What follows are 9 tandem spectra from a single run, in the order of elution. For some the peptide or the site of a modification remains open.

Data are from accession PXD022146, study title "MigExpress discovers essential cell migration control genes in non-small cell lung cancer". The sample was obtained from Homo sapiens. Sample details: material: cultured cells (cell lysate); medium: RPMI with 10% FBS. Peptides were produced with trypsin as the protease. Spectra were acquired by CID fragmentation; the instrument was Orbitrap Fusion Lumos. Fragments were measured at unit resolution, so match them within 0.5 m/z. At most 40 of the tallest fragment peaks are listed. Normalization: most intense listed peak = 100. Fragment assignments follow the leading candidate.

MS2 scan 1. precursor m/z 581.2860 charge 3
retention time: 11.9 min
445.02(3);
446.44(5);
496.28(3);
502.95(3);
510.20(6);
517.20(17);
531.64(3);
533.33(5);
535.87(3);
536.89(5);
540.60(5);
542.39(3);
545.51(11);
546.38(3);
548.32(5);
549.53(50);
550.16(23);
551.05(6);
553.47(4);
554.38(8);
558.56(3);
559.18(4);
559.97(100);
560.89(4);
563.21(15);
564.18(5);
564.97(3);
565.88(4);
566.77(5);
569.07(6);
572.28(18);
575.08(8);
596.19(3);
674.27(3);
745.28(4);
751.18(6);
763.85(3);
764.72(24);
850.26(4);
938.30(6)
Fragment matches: none made
Suggested sequence: none found
Measured neutral mass: 1740.836 Da

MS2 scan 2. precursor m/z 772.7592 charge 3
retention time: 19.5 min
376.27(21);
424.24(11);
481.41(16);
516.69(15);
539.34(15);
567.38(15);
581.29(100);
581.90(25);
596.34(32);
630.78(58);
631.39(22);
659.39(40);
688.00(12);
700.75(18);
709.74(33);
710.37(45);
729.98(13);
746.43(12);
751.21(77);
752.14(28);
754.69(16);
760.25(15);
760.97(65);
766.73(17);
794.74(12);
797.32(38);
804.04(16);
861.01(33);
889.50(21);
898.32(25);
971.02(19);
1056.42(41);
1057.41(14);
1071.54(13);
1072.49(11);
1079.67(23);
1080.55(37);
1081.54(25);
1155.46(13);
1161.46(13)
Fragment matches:
mz,ion
376.27,y(1) +K[TMT6plex]
539.34,y(2) +Y
596.34,y(3) +G
710.37,y(4) +N
797.32,y(5) +S
898.32,y(6) +T
1056.42,y(8) +GT
1155.46,y(9) +V
424.24,b(3)++ +[TMT6plex]-MK[TMT6plex]E
481.41,b(4)++ +N
516.69,b(5)++ +A
1161.46,b(6) +E
581.29,b(6)++
630.78,b(7)++ +V
659.39,b(8)++ +G
709.74,b(9)++ +T
760.25,b(10)++ +T
804.04,b(11)++ +S
861.01,b(12)++ +N
889.50,b(13)++ +G
971.02,b(14)++ +Y
766.73,p-H2O+++
1057.41,y(8) 13C
Suggested sequence: [TMT6plex]-MK[TMT6plex]ENAEVGTTSNGYK[TMT6plex] (prob. 99%)
Formula: C91[13C]12H169N22[15N]3O32S
Calculated mass: 2315.2400 Da
Precursor error: +6.8 ppm
Matched intensity: 61%
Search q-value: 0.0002
Measured neutral mass: 2315.256 Da

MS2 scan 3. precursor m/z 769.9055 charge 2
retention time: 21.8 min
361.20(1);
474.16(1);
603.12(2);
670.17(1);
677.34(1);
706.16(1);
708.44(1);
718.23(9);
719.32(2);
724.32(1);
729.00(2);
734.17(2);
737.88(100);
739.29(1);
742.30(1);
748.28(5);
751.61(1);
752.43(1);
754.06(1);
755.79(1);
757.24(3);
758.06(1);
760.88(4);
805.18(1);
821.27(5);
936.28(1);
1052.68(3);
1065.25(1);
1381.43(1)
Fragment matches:
mz,ion
734.17,y(5)
821.27,y(6) +S
718.23,b(4)
760.88,p-H2O++
719.32,b(4) 13C
Suggested sequence: [TMT6plex]-MIEDSGPGM[Oxidation]K[TMT6plex] (prob. 90%)
Formula: C59[13C]8H113N13[15N]2O21S2
Calculated mass: 1537.7886 Da
Precursor error: +5.1 ppm
Matched intensity: 14%
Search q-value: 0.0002
Measured neutral mass: 1537.796 Da

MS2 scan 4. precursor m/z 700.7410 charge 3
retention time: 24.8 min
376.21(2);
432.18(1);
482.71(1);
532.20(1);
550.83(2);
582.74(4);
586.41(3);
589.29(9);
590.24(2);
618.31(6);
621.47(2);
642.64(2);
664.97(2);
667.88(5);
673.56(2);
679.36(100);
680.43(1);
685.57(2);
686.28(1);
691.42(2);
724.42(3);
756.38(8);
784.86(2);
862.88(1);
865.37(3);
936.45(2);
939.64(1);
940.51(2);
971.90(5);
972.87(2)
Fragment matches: none made
Suggested sequence: unidentified
Measured neutral mass: 2099.201 Da

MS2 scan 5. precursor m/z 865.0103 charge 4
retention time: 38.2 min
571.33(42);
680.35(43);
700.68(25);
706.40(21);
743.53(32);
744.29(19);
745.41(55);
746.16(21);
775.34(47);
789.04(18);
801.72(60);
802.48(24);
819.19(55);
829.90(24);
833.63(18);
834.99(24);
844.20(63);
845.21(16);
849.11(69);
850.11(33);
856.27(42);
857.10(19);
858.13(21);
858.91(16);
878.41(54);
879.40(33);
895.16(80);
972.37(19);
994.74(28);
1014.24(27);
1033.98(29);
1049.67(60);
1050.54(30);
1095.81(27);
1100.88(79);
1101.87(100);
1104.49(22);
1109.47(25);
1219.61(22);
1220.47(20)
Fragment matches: none made
Suggested sequence: unassigned
Measured neutral mass: 3456.012 Da

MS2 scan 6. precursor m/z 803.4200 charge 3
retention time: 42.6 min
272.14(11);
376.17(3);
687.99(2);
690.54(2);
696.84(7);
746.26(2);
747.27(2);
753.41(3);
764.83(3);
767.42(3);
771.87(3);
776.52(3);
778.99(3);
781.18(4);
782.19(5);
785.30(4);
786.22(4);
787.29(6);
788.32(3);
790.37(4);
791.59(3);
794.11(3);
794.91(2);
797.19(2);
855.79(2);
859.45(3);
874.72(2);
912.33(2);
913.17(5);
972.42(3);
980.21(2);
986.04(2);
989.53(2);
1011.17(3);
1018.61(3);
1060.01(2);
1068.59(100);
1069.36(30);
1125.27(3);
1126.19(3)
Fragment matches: none made
Suggested sequence: no confident match
Measured neutral mass: 2407.238 Da

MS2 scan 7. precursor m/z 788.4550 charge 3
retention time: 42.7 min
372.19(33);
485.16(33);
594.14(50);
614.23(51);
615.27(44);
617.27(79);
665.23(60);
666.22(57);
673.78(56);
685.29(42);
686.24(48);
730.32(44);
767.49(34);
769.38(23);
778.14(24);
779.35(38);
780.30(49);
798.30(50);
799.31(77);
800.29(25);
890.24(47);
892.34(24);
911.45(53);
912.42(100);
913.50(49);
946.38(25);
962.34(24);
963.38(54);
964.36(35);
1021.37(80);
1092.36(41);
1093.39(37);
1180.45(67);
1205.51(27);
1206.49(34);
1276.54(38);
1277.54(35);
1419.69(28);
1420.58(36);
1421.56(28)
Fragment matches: none made
Suggested sequence: unknown
Measured neutral mass: 2362.343 Da

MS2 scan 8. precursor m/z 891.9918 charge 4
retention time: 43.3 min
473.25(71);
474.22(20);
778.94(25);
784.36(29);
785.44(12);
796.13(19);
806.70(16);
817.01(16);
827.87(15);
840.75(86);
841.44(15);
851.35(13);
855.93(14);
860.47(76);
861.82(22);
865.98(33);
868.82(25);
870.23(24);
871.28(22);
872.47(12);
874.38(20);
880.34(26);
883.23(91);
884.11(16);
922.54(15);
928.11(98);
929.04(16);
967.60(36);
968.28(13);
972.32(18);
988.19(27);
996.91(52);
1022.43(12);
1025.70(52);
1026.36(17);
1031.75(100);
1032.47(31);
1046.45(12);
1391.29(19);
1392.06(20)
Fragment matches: none made
Suggested sequence: unassigned
Measured neutral mass: 3563.938 Da

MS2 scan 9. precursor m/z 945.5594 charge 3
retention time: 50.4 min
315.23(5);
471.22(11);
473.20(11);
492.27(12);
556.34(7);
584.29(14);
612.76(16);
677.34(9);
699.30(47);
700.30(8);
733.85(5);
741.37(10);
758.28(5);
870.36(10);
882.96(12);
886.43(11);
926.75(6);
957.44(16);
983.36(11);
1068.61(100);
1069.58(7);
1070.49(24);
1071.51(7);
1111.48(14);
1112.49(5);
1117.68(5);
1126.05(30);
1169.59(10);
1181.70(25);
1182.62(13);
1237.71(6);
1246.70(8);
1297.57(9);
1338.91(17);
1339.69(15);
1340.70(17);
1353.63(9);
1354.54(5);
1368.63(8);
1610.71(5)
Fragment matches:
mz,ion
473.20,y(2) +PK[TMT6plex]
758.28,y(4) +ER
886.43,y(5) +Q
957.44,y(6) +A
1070.49,y(7) +L
1169.59,y(8) +V
1297.57,y(9) +Q
1368.63,y(10) +A
1610.71,y(12) +EL
926.75,y(14)++ +QL
983.36,y(15)++ +L
1068.61,y(17)++ +GN
1126.05,y(18)++ +N
1246.70,y(20)++ +QL
471.22,b(2) +[TMT6plex]-LQ
584.29,b(3) +L
677.34,b(10)++
733.85,b(11)++ +L
882.96,b(14)++ +AQV
556.34,a(3)
741.37,y(11)++ or y(4)-NH3
1071.51,y(7) 13C
Suggested sequence: [TMT6plex]-LQLNGNLQLELAQVLAQERPK[TMT6plex] as its M+1 isotope (prob. 90%)
Formula: C120[13C]8H219N33[15N]2O36
Calculated mass: 2832.6591 Da
Matched intensity: 58%
Measured neutral mass: 2833.656 Da (M+1 peak)